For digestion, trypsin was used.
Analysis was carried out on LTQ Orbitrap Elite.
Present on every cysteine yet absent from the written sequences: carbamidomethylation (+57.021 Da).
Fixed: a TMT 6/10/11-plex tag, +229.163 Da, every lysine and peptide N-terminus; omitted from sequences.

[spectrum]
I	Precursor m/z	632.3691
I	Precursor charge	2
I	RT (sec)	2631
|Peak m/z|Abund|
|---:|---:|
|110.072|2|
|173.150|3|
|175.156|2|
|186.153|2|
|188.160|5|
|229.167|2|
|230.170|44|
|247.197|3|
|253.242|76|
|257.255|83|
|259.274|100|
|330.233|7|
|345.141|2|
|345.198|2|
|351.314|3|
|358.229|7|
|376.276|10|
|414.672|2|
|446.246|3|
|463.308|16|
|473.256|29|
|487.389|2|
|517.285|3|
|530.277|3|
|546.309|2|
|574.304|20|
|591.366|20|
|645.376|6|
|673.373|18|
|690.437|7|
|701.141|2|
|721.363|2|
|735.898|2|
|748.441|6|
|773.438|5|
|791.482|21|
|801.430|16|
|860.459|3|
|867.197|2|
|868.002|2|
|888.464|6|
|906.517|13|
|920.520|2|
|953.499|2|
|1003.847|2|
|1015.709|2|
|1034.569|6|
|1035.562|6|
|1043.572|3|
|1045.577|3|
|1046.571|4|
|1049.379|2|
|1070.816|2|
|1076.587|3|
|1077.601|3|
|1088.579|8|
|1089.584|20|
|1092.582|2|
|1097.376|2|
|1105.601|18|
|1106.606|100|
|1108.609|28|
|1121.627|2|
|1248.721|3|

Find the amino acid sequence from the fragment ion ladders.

A neutral mass of 1262.724 Da follows from the precursor at m/z 632.3691 with charge 2+.

y ladder from the C-terminus, baseline water + proton = 19.018:
y1 376.276: +357.258 = K(+229.16)
y2 463.308: +87.032 = S
y3 591.366: +128.058 = Q
y4 690.437: +99.071 = V
y5 791.482: +101.045 = T
y6 906.517: +115.035 = D
Beyond the last y ion, up to the whole peptide (MH+): 357.21 = Q with the terminal +229.16

b ladder, read from the N-terminal end, beginning with a proton (1.007):
b1 358.229: +357.222 = Q with the terminal +229.16
b2 473.256: +115.027 = D
b3 574.304: +101.048 = T
b4 673.373: +99.069 = V
b5 801.430: +128.057 = Q
b6 888.464: +87.034 = S
Gap between the last b ion and the whole peptide (MH+, less water): 357.26 = K(+229.16)

The peptide that matches is QDTVQSK, with a calculated mass of 1262.724 Da.

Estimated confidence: almost certain
Ions assigned:
whole tag: 230.170
a1: 330.233
b1: 358.229
y1: 376.276
y2: 463.308
b2: 473.256
a3: 546.309
b3: 574.304
y3: 591.366
a4: 645.376
b4: 673.373
y4: 690.437
a5: 773.438
y5: 791.482
b5: 801.430
b6: 888.464
y6: 906.517